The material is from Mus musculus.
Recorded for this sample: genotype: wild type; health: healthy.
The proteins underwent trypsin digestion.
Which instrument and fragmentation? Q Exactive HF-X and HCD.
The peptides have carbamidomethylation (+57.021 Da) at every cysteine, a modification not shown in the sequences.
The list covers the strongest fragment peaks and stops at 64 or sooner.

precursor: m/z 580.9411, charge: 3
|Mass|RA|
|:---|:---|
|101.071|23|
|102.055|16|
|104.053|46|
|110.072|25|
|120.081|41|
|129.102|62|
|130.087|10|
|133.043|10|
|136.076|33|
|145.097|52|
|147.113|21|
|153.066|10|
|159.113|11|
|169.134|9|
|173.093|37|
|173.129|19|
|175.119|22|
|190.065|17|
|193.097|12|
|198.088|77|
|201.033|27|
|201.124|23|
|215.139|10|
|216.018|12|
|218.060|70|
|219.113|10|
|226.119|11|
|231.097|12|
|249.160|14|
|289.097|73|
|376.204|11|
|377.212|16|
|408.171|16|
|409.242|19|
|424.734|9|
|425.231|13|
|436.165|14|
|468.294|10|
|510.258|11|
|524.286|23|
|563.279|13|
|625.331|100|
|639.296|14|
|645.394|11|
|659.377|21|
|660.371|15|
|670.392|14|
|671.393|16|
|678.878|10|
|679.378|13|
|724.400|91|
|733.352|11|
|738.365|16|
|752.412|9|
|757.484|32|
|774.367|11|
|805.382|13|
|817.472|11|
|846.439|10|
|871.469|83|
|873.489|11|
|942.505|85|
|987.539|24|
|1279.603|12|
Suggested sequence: MSDKPDLSEVETFDK - probable, 90%
Modifications: none
Formula: C74H117N17O29S
Share of listed intensity explained: 16%
Assignments:
147.113: y_1
510.258: y_4
639.296: y_5
738.365: y_6
1279.603: y_11
805.382: y_14²⁺
129.102: y_1-H2O
130.087: y_1-NH3
102.055: Imm-E
104.053: Imm-M
120.081: Imm-F